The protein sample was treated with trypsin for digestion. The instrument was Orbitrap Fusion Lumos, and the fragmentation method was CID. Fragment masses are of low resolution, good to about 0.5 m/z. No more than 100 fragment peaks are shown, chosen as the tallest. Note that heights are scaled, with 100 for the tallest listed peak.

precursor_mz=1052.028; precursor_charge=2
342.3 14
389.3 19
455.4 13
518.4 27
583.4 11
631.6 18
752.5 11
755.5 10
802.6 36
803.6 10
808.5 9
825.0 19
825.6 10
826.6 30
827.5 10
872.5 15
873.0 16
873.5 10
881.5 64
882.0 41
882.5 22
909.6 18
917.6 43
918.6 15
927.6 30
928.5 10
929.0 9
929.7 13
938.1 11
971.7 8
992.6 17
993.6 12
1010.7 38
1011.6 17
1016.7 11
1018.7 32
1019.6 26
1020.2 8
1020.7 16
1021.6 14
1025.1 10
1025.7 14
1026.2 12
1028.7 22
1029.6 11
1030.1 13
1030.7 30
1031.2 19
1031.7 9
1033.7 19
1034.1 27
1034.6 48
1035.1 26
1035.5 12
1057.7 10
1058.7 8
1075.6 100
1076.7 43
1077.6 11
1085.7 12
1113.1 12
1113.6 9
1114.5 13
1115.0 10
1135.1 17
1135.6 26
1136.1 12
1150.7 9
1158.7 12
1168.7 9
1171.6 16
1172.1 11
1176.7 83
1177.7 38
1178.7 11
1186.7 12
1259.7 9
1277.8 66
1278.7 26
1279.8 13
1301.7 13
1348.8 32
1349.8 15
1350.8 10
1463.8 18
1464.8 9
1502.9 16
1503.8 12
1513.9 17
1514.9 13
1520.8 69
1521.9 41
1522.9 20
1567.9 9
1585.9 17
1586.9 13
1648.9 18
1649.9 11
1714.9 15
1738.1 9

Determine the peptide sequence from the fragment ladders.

A precursor at m/z 1052.028 with charge 2+ means a neutral mass of 2102.041 Da.

y-ion series, C-terminus onward, starting at 19.018 (water plus a proton):
y(n) 389.3: +370.3 = an unread stretch
y(n) 518.4: +129.1 = E
y(n) 631.6: +113.2 = L/I
y(n) 802.6: +171.0 = a gap consistent with G + N
y(n) 917.6: +115.0 = D
y(n) 1018.7: +101.1 = T
y(n) 1075.6: +56.9 = G
y(n) 1176.7: +101.1 = T
y(n) 1277.8: +101.1 = T
y(n) 1348.8: +71.0 = A
y(n) 1463.8: +115.0 = D
y(n) 1520.8: +57.0 = G
y(n) 1648.9: +128.1 = Q
From the final y ion to the whole peptide (MH+): 454.1 = a gap consistent with K(+229.16) + P

We read the b series from the N-terminus, starting from a proton (1.007):
b(n) 342.3: +341.3 = an unread stretch
b(n) 455.4: +113.1 = L/I
b(n) 583.4: +128.0 = Q
b(n) 755.5: +172.1 = a gap consistent with A + T, or D + G
b(n) 826.6: +71.1 = A
b(n) 927.6: +101.0 = T
b(n) 1028.7: +101.1 = T
b(n) 1085.7: +57.0 = G
b(n) 1186.7: +101.0 = T
b(n) 1301.7: +115.0 = D
b(n) 1585.9: +284.2 = a gap consistent with F + H, or H + M(+15.99), or Q + R
b(n) 1714.9: +129.0 = E
Spacing between the final b ion and MH+ minus water: 370.1 = an unread stretch

Sequence with mass gaps: [gap 341.3]LQGDATTGTD[gap 171.0]LE[gap 370.3]. I and L are not distinguished.

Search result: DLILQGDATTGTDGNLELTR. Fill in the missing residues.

- DLI: calculated 341.195, observed 341.3
- GN: calculated 171.064, observed 171.0
- LTR: calculated 370.233, observed 370.3
The peptide's calculated mass is 2102.049 Da.

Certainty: 0.99
Ion assignments: 342.3 b3, 389.3 y3, 455.4 b4, 518.4 y4, 583.4 b5, 631.6 y5, 755.5 b7, 802.6 y7, 803.6 y7+i, 808.5 b8-H2O, 825.0 y16^2, 826.6 b8, 827.5 b8+i, 881.5 y17^2, 909.6 b9-H2O, 917.6 y8, 918.6 y8+i, 927.6 b9, 928.5 b9+i, 938.1 y18^2, 1010.7 b10-H2O, 1018.7 y9, 1019.6 y9+i, 1028.7 b10, 1029.6 b10+i, 1057.7 y10-H2O or a11, 1075.6 y10, 1076.7 y10+i, 1085.7 b11, 1168.7 b12-H2O, 1176.7 y11, 1177.7 y11+i, 1186.7 b12, 1259.7 y12-H2O, 1277.8 y12, 1278.7 y12+i, 1301.7 b13, 1348.8 y13, 1349.8 y13+i, 1463.8 y14, 1464.8 y14+i, 1502.9 y15-H2O, 1520.8 y15, 1521.9 y15+i, 1567.9 b16-H2O, 1585.9 b16, 1586.9 b16+i, 1648.9 y16, 1649.9 y16+i, 1714.9 b17